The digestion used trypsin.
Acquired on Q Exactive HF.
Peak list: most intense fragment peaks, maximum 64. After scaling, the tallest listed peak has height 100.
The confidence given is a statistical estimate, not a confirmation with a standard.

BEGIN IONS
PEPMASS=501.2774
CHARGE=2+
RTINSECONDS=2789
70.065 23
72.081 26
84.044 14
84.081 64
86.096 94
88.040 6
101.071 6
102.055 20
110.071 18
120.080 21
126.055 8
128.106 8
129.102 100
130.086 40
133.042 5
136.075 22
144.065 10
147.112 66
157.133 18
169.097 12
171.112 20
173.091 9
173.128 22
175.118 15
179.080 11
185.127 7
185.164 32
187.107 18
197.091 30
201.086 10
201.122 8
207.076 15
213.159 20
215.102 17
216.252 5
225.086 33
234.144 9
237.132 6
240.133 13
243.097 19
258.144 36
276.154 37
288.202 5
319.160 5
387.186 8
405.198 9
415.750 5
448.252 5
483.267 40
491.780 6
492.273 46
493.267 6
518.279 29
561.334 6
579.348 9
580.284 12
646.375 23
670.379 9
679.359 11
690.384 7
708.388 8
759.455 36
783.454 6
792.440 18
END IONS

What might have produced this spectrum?
1) (ac)-EALKLEEK 85%

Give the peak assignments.
147.112 [y1], 276.154 [y2], 405.198 [y3], 518.279 [y4], 646.375 [y5], 759.455 [y6], 415.750 [y7++], 243.097 [b2], 129.102 [y1-H2O], 130.086 [y1-NH3], 258.144 [y2-H2O], 387.186 [y3-H2O], 225.086 [b2-H2O], 579.348 [b5-H2O], 708.388 [b6-H2O], 144.065 [a1], 215.102 [a2], 492.273 [precursor-H2O++], 157.133 [internal AL-CO], 185.127 [internal AL], 84.044 [immonium E-H2O], 84.081 [immonium K-NH3], 86.096 [immonium L/I], 102.055 [immonium E]